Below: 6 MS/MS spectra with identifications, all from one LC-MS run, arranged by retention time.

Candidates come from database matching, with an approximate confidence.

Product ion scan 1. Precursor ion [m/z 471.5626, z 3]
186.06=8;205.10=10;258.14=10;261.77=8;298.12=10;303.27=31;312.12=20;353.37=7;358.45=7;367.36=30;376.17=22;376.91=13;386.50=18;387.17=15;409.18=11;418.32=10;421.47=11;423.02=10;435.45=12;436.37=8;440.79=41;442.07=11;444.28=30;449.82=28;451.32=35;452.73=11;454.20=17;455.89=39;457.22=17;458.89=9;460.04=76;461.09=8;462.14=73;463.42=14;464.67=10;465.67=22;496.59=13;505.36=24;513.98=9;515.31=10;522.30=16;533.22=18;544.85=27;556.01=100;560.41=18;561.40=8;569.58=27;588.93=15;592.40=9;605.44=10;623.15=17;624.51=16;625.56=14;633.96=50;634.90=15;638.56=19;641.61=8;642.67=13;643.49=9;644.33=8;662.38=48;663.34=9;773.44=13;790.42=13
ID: HRDLTQEEQEK
Confidence: 99%
Next best: nothing close
Theoretical neutral mass: 1411.6692 Da | Bond coverage: 8 of 10 | Observed mass: 1411.666 Da
Peak annotations: b_3(2+) (205.10), b_4(2+) (261.77), b_5-H2O(2+) (303.27), b_5(2+) (312.12), b_6(2+) (376.17), b_3 (409.18), b_7(2+) (440.79), precursor-H2O(3+) (465.67), b_4 (522.30), y_4 (533.22), y_9(2+) or b_9-H2O(2+) (560.41), b_9(2+) (569.58), b_5 (623.15), b_10(2+) (633.96), y_10(2+) (638.56), y_5 (662.38), y_5+i (663.34), y_6 (790.42)

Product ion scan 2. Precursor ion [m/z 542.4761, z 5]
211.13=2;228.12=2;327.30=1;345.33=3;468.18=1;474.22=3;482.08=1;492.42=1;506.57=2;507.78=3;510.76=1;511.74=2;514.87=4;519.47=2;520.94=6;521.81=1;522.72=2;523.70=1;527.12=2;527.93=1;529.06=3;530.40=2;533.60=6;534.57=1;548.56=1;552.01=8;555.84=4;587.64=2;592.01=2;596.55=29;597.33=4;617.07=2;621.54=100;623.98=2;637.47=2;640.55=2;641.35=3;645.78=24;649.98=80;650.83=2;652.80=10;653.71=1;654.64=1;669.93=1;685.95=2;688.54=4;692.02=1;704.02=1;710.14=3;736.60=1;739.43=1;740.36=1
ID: LNVYRGSEHPHEAQKPEVYELRG
Confidence: 90%
Next best: nothing close
Theoretical neutral mass: 2707.3467 Da | Bond coverage: 3 of 22 | Observed mass: 2707.344 Da
Peak annotations: b_2-NH3 (211.13), b_2 (228.12), y_3 (345.33), y_4 (474.22), b_11(2+) or y_11(2+) (645.78), b_17-NH3(3+) or b_17-H2O(3+) (652.80)

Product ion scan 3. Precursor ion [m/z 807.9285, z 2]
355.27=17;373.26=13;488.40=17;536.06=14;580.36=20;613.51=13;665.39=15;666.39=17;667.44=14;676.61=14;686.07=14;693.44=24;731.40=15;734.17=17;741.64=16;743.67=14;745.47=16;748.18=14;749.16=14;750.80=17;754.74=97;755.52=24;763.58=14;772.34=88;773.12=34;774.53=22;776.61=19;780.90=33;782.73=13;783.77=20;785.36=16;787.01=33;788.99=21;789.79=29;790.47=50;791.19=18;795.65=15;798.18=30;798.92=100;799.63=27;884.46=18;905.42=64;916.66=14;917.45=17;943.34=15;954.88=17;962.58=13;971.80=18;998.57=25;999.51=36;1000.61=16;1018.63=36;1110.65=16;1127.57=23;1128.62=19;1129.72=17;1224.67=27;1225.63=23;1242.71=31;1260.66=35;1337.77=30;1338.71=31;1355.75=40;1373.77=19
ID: QLLNQLC(+57.02)QEDIKI
Confidence: 99%
Next best: nothing close
Theoretical neutral mass: 1613.8447 Da | Bond coverage: 9 of 12 | Observed mass: 1613.842 Da
Peak annotations: b_3 (355.27), y_3 or y_6(2+) (373.26), y_4 (488.40), b_5-NH3 (580.36), b_6-NH3 (693.44), y_6 (745.47), precursor-H2O(2+) (798.92), y_7 (905.42), b_8 (998.57), y_8 (1018.63), b_9-NH3 (1110.65), b_9 (1127.57), b_10-H2O (1224.67), b_10 (1242.71), y_10 (1260.66), b_11-H2O (1337.77), b_11-NH3 (1338.71), b_11 (1355.75), y_11 (1373.77)

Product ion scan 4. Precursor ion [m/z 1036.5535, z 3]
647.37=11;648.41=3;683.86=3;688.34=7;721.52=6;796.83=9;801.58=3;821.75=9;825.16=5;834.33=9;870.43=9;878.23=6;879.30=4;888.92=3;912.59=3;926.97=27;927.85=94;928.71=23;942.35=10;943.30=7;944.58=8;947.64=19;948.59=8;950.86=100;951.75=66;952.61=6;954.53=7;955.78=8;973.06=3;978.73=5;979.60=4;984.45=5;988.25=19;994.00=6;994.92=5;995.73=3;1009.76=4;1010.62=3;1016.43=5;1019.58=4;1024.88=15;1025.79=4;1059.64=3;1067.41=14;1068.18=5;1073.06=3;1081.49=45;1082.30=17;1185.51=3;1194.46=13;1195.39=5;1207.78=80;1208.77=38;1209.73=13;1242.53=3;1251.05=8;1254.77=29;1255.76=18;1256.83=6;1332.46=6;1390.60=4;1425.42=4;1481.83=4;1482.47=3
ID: GRVSQVLGPVVDVRFEDGHLPEIYNAIK
Confidence: 90%
Next best: nothing close
Theoretical neutral mass: 3106.6564 Da | Bond coverage: 9 of 27 | Observed mass: 3106.639 Da
Peak annotations: y_6 (721.52), b_15-H2O(2+) or b_22(3+) (796.83), b_23(3+) (834.33), b_16(2+) (870.43), b_17(2+) (927.85), y_16-H2O(2+) (942.35), y_8 (947.64), y_8+i (948.59), y_16(2+) (950.86), b_27(3+) (988.25), b_19(2+) (1024.88), b_20(2+) (1081.49), b_22(2+) (1194.46), b_12 (1207.78), b_12+i (1208.77), b_23(2+) (1251.05), y_11 (1254.77), y_11+i (1255.76), b_24(2+) (1332.46)

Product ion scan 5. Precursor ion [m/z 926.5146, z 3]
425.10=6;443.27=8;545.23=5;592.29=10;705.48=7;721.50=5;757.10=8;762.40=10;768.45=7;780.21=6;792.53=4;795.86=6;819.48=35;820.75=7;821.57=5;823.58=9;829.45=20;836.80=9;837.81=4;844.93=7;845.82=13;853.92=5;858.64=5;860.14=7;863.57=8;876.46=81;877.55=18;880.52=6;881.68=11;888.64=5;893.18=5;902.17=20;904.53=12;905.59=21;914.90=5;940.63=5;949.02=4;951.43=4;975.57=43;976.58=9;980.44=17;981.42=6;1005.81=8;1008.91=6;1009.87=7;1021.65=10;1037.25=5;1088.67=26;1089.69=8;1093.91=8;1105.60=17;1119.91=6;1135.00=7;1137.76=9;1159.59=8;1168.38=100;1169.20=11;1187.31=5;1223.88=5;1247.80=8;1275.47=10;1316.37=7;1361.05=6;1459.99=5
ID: LDTLPEVIQQKPDLVIVGGGITSAADK
Confidence: 99%
Next best: nothing close
Theoretical neutral mass: 2776.5222 Da | Bond coverage: 15 of 26 | Observed mass: 2776.522 Da
Peak annotations: b_4 (443.27), y_6 (592.29), y_7 (705.48), y_16(2+) (757.10), y_8 (762.40), b_7 (768.45), y_9 (819.48), b_15-H2O(2+) (836.80), b_15(2+) (845.82), b_8-H2O (863.57), y_10 (876.46), y_10+i (877.55), b_8 (881.68), b_16-H2O(2+) (893.18), b_16(2+) (902.17), y_19(2+) (949.02), y_11 (975.57), y_11+i (976.58), b_18(2+) (980.44), y_20(2+) (1005.81), b_20(2+) (1037.25), y_12 (1088.67), y_12+i (1089.69), b_21(2+) (1093.91), y_22(2+) (1119.91), b_10 (1137.76), y_23(2+) (1168.38), b_11-H2O (1247.80), y_25(2+) (1275.47), b_26(2+) (1316.37)

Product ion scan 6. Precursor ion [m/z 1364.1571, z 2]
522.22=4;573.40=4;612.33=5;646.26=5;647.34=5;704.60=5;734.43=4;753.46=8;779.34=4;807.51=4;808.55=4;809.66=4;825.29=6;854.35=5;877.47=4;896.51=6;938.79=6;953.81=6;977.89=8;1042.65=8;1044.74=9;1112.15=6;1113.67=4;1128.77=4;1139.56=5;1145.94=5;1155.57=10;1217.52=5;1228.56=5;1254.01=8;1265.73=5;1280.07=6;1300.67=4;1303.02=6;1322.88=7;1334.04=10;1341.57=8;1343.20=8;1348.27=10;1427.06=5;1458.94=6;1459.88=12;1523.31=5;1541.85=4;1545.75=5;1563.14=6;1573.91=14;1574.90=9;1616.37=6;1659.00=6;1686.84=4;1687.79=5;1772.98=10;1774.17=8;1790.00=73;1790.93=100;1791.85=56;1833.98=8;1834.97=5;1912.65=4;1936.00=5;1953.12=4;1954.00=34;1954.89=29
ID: YAGELIQYPFSSSELFNQLYETK
Confidence: 90%
Next best: nothing close
Theoretical neutral mass: 2726.3116 Da | Bond coverage: 6 of 22 | Observed mass: 2726.300 Da
Peak annotations: y_7-H2O (877.47), y_8 (1042.65), y_9 (1155.57), y_12 (1458.94), y_13 (1545.75), y_15-NH3 (1772.98), y_15-NH3+i (1774.17), y_15 (1790.00), y_15+i (1790.93), y_16-NH3 (1936.00), y_16 (1953.12)

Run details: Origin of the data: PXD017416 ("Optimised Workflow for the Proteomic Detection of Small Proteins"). In terms of species, the sample is from Bacillus subtilis subsp. subtilis str. 168. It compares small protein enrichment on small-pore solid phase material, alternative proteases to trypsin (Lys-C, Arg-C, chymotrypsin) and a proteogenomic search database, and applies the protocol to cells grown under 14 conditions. Experimental condition: strain: 168 trp+; material: cells (intracellular proteins); extract: Lys-C digest; method: LTQ Orbitrap Elite, CID. Proteolysis: trypsin. Fragmentation was carried out by CID. Fragment m/z values are accurate only to about 0.5.